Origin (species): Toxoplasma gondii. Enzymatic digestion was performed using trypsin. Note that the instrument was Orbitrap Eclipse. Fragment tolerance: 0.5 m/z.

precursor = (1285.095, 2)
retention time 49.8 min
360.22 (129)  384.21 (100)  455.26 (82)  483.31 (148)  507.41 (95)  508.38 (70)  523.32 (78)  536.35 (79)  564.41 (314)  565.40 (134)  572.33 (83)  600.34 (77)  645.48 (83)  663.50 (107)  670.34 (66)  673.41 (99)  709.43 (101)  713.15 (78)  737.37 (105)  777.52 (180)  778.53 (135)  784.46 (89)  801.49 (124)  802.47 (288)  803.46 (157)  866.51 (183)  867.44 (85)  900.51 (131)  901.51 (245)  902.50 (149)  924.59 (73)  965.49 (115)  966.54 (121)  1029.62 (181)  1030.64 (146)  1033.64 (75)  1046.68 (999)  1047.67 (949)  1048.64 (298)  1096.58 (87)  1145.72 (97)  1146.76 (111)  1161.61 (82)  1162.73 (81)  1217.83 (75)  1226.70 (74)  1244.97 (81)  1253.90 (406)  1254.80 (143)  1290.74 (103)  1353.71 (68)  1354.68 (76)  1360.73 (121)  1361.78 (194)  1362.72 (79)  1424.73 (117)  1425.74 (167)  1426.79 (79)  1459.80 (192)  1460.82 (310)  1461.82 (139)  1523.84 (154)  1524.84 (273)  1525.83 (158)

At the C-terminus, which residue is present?
Lysine, written K.

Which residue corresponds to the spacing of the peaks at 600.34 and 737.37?
The spacing of 137.03 matches histidine (H), whose residue mass is 137.06.

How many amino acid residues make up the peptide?
23 residues long.

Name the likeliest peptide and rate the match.
SVEM[Oxidation]HHEVMEQAVPGDNVGFNVK 0.98

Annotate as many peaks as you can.
360.22 -> y3 +NVK; 507.41 -> y4 +F; 564.41 -> y5 +G; 663.50 -> y6 +V; 777.52 -> y7 +N; 1046.68 -> y10 +PGD; 1145.72 -> y11 +V; 600.34 -> b5; 737.37 -> b6 +H; 866.51 -> b7 +E; 965.49 -> b8 +V; 1096.58 -> b9 +M; 1353.71 -> b11 +EQ; 1424.73 -> b12 +A; 713.15 -> b12^2+; 1523.84 -> b13 +V; 645.48 -> y6-H2O; 1029.62 -> y10-NH3; 572.33 -> a5; 709.43 -> a6; 565.40 -> y5 iso1; 867.44 -> b7 iso1; 1030.64 -> y10-NH3 iso1

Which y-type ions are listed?
y3, y4, y5, y6, y7, y10 and y11.

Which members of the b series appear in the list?
b5, b6, b7, b8, b9, b11, b12 and b13.

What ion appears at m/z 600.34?
The signal at m/z 600.34 is annotated b5: the first 5 residues (SVEMH), charge 1+.

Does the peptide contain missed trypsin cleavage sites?
No.